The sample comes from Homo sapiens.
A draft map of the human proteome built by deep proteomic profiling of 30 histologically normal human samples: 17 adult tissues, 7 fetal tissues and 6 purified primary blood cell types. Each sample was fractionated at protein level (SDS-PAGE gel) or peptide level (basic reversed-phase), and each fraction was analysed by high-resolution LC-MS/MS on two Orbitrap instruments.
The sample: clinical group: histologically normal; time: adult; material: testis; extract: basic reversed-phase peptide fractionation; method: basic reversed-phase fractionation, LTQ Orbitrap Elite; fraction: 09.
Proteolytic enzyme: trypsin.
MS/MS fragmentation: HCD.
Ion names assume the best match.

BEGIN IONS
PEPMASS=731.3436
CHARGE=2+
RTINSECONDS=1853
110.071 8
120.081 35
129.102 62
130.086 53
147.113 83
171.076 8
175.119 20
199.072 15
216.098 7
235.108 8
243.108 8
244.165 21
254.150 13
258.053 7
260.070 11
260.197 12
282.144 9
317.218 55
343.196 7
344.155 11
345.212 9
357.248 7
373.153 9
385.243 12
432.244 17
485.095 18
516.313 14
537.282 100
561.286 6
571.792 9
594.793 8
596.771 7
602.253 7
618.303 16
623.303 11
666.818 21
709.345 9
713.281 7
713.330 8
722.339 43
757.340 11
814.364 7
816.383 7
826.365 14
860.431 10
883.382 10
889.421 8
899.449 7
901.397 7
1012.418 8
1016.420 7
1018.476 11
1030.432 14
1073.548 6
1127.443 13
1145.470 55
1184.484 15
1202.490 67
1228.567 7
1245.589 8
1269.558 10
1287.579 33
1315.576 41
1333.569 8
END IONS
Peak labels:
m/z 537.282: y_10^2+
m/z 147.113: y_1
m/z 1202.490: b_12
m/z 129.102: y_1-18
m/z 1145.470: b_11
m/z 317.218: y_3
m/z 130.086: y_1-17
m/z 722.339: p-18^2+
m/z 1315.576: b_13
m/z 1287.579: a_13
m/z 666.818: y_13^2+
m/z 432.244: y_4
m/z 618.303: y_6
m/z 199.072: b_2-18
m/z 1184.484: b_12-18
m/z 1030.432: b_10
m/z 826.365: b_8-18
m/z 1127.443: b_11-18
m/z 260.197: y_2
m/z 623.303: y_12^2+
m/z 883.382: b_9-18
m/z 860.431: y_8
m/z 1245.589: y_12
m/z 1012.418: b_10-18
m/z 594.793: y_11^2+
m/z 602.253: b_6
m/z 1228.567: y_12-17
m/z 901.397: b_9
m/z 713.281: b_7-18
m/z 561.286: y_5
m/z 1073.548: y_10
Proposed peptide: ESGN(deam)GRELGEDGLK
How sure: 99%
Other possibilities: none in contention
Modifications: deamidation on N4; Chemical formula: C58H96N18O26; Precursor mass error: -1.1 ppm; From protein: Aldehyde dehydrogenase X, mitochondrial (ALDH1B1, P30837); Position in protein: 487-500; Taxon: Homo sapiens; Observed mass: 1460.673 Da